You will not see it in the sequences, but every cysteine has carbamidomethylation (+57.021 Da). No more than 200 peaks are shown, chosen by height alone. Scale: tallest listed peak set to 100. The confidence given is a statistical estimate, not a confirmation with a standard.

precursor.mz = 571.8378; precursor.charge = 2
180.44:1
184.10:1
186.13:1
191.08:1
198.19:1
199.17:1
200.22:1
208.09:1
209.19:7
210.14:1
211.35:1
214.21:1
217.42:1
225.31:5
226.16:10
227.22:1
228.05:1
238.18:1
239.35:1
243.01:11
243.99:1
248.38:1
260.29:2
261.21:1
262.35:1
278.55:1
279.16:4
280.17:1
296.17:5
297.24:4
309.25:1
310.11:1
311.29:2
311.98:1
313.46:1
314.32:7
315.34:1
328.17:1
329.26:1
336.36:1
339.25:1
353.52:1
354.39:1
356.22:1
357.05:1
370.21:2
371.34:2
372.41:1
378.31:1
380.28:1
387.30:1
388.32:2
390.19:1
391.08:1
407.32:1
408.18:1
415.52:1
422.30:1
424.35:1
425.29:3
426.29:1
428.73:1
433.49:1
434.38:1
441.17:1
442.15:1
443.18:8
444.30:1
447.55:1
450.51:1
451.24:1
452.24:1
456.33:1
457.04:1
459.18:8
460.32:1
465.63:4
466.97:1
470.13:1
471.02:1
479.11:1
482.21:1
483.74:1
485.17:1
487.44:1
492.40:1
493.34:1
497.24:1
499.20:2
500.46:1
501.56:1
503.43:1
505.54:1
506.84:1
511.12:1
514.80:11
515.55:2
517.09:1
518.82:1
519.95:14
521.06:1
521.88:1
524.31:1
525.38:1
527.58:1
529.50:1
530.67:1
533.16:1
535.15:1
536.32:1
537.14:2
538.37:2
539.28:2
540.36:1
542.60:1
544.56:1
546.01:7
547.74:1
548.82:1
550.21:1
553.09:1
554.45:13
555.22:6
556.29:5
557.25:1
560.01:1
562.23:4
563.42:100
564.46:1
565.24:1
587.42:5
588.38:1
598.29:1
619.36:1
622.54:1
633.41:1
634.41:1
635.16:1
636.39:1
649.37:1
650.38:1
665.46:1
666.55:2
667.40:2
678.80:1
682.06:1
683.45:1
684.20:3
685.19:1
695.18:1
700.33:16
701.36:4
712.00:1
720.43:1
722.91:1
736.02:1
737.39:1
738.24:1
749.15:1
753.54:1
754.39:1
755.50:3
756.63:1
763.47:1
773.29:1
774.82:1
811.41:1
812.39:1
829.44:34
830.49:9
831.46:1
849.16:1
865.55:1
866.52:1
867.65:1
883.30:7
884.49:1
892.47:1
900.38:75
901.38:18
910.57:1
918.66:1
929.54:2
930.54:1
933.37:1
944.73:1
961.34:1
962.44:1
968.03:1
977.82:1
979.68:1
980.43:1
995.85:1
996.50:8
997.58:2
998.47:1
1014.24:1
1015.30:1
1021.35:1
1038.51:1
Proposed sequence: NKAELQAQLK, probability 99%
Modified residues: none; Calculated mass: 1141.6455 Da; Precursor mass error: +13.6 ppm; Explained intensity: 46%; Observed mass: 1141.661 Da; Residues the ladder does not order: none
Identified fragments: 260.29 is y2+; 388.32 is y3+; 459.18 is y4+; 587.42 is y5+; 700.33 is y6+; 829.44 is y7+; 900.38 is y8+; 514.80 is y9++; 243.01 is b2+; 314.32 is b3+; 443.18 is b4+; 684.20 is b6+; 755.50 is b7+; 996.50 is b9+; 226.16 is b2-NH3+; 296.17 is b3-H2O+; 425.29 is b4-H2O+; 426.29 is b4-H2O+ M+1; 444.30 is b4+ M+1; 460.32 is y4+ M+1; 588.38 is y5+ M+1; 685.19 is b6+ M+1; 701.36 is y6+ M+1; 756.63 is b7+ M+1; 830.49 is y7+ M+1; 901.38 is y8+ M+1; 997.58 is b9+ M+1

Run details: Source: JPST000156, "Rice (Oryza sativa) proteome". The origin of the sample is Oryza sativa. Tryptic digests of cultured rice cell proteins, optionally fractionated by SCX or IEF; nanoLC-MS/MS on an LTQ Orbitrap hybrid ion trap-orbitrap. Recorded for this sample: material: undifferentiated cultured cells; extract: tryptic digest; fraction: IEF fraction 5. The protease here was trypsin. Acquired on LTQ Orbitrap. Fragment m/z values are accurate only to about 0.5.